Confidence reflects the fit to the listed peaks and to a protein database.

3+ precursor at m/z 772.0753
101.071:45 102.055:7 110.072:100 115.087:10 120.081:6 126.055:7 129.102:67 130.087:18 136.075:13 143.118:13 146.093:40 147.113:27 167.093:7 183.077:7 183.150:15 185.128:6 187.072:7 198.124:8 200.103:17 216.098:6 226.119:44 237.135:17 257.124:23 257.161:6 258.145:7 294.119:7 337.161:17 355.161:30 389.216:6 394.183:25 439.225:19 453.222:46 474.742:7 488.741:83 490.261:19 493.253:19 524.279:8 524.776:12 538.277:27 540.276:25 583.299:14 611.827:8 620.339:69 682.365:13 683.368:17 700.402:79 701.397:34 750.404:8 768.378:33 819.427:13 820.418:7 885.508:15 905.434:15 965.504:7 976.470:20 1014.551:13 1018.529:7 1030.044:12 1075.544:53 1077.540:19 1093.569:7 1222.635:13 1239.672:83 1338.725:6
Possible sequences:
1. AQH[Carbamidomethyl]VFQHAVPQEGKPITNQK: low, 45%
2. [Carbamidomethyl]-AQHVFQHAVPQEGKPITNQK: very low, 35%
The fragments leave the site open.
From protein: Bleomycin hydrolase (BLMH, Q13867)
Protein's organism: Homo sapiens
Observed mass: 2313.204 Da
Interpreted peaks for the first candidate: 101.071 imm Q, 102.055 imm E, 110.072 imm H, 120.081 imm F, 129.102 y1-H2O, 130.087 y1-NH3, 147.113 y1, 183.077 b2-NH3, 187.072 internal-EG, 198.124 internal-PQ-CO, 200.103 b2, 216.098 internal-TN, 226.119 internal-PQ, 257.161 y2-H2O, 258.145 y2-NH3, 337.161 internal-QHA, 355.161 internal-PQE, 389.216 y3, 394.183 b3, 453.222 b7++, 488.741 b8++, 490.261 y4, 493.253 b4, 538.277 b9++, 540.276 internal-PQEGK, 611.827 y11-NH3++, 620.339 y11++, 683.368 y6-NH3, 700.402 y6, 768.378 b6, 885.508 y8, 905.434 b7, 976.470 b8, 1014.551 y9, 1075.544 b9, 1222.635 y11-NH3, 1239.672 y11, 1338.725 y12

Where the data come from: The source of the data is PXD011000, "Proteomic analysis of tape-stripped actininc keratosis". In terms of species, the sample is from Homo sapiens. The sample: material: skin stratum corneum (tape strip); clinical group: normal skin. Digestion was done with trypsin. The spectra come from Q Exactive, and fragmentation was by HCD.